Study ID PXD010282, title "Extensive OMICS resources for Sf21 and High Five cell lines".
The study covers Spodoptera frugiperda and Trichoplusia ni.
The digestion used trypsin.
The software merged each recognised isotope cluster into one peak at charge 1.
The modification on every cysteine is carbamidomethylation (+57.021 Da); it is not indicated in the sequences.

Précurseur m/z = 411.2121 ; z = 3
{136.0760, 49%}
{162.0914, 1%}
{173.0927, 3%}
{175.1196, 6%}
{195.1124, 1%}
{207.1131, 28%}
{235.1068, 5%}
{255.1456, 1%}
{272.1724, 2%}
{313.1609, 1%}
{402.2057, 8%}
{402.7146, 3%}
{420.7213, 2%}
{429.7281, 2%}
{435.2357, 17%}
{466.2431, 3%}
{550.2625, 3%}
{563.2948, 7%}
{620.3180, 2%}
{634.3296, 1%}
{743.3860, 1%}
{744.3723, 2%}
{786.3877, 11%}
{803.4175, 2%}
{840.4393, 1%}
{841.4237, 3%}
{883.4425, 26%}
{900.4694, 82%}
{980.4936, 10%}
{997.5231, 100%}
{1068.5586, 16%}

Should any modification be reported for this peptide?
No.

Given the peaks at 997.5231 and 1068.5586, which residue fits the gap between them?
The residue matching the gap of 71.0355 is alanine (A), residue mass 71.0371.

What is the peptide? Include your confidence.
  YAPPPRDYPR (confidence 99%)

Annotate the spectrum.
[(175.12, "y(1) +R"), (272.17, "y(2) +P"), (435.24, "y(3) +Y"), (550.26, "y(4) +D"), (803.42, "y(6) +PR"), (900.47, "y(7) +P"), (997.52, "y(8) +P"), (1068.56, "y(9) +A"), (235.11, "b(2) +YA"), (255.15, "y(2)-NH3"), (786.39, "y(6)-NH3"), (883.44, "y(7)-NH3"), (980.49, "y(8)-NH3"), (207.11, "a(2)"), (195.11, "int PP"), (466.24, "int PPRD"), (563.29, "int PPPRD"), (136.08, "immonium Y")]

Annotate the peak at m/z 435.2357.
The annotation at m/z 435.2357 is y(3), which stands for the last 3 residues (YPR), charge 1+.